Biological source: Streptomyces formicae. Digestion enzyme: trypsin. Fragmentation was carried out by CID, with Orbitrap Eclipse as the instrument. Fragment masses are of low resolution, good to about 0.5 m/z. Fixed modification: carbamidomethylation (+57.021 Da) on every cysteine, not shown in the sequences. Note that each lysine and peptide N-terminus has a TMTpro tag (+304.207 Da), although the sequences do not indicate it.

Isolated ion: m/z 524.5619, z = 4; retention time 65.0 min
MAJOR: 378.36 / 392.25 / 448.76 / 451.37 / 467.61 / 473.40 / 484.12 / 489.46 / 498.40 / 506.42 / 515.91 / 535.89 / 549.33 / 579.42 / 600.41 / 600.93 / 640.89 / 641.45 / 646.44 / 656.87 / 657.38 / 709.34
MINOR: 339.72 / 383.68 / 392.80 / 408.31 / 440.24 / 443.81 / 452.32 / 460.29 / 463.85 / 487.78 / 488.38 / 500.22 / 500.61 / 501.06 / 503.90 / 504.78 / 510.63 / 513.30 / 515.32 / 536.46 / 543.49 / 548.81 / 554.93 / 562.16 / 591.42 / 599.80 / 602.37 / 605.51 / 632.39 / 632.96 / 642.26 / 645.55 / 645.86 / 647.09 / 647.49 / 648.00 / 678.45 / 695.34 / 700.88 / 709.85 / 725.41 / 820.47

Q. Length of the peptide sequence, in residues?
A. It has 13 residues.

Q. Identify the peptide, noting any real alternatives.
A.
* NLNHLEAIAHVQK: very strong

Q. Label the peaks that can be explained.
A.
451.37 y(1)
579.42 y(2)
678.45 y(3)
500.61 y(6)++
535.89 y(7)++
600.41 y(8)++
656.87 y(9)++
725.41 y(10)++
484.12 y(10)+++
646.44 b(3)
392.25 b(4)++
448.76 b(5)++
513.30 b(6)++
548.81 b(7)++
605.51 b(8)++
640.89 b(9)++
709.34 b(10)++
473.40 b(10)+++
506.42 b(11)+++
452.32 y(1) M+1

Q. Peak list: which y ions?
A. y1, y2, y3, y6, y7, y8, y9 and y10.

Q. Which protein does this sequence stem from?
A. Triosephosphate isomerase (tpiA, A0A291Q5X7), residues 18 to 30.

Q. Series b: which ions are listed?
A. b3, b4, b5, b6, b7, b8, b9, b10 and b11.

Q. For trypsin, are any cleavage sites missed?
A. None.